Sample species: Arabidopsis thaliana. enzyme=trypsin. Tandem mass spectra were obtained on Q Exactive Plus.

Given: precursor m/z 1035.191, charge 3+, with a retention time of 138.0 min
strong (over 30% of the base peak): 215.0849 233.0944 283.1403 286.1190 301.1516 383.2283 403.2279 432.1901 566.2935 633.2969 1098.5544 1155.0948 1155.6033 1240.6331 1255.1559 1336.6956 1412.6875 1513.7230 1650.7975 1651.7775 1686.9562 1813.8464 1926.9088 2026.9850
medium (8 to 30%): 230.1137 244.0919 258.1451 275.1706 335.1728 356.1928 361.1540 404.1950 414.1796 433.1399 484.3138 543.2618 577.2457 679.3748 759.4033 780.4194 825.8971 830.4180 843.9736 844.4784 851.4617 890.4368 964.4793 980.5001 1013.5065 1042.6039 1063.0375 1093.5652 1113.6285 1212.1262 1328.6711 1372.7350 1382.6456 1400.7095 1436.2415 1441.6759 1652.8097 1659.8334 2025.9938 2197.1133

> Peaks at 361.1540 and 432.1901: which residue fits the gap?
Spacing 71.0361 -> alanine (A), residue mass 71.0371.

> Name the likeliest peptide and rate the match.
MTAGAYSLLAVVLYHTGDFNQATIYQQK (secure)

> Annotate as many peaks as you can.
275.1706 is y2, 403.2279 is y3, 566.2935 is y4, 679.3748 is y5, 780.4194 is y6, 851.4617 is y7, 1093.5652 is y9, 1240.6331 is y10, 1412.6875 is y12, 1513.7230 is y13, 1650.7975 is y14, 825.8971 is y14^2, 1813.8464 is y15, 1926.9088 is y16, 2025.9938 is y17, 1013.5065 is y17^2, 1098.5544 is y19^2, 1155.0948 is y20^2, 1255.1559 is y22^2, 1336.6956 is y23^2, 1400.7095 is y25^2, 1436.2415 is y26^2, 233.0944 is b2, 361.1540 is b4, 432.1901 is b5, 1063.0375 is b20^2, 258.1451 is y2-NH3, 215.0849 is b2-H2O, 286.1190 is b3-H2O, 414.1796 is b5-H2O, 577.2457 is b6-H2O, 890.4368 is b9-H2O, 404.1950 is a5, 230.1137 is int. TAG, 283.1403 is int. QAT-H2O, 301.1516 is int. QAT, 1155.6033 is y20^2 M+1, 2026.9850 is y17 M+1

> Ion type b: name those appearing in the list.
b2, b4, b5 and b20.

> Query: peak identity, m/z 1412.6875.
For m/z 1412.6875, the assignment is y12: the last 12 residues (GDFNQATIYQQK), charge 1+.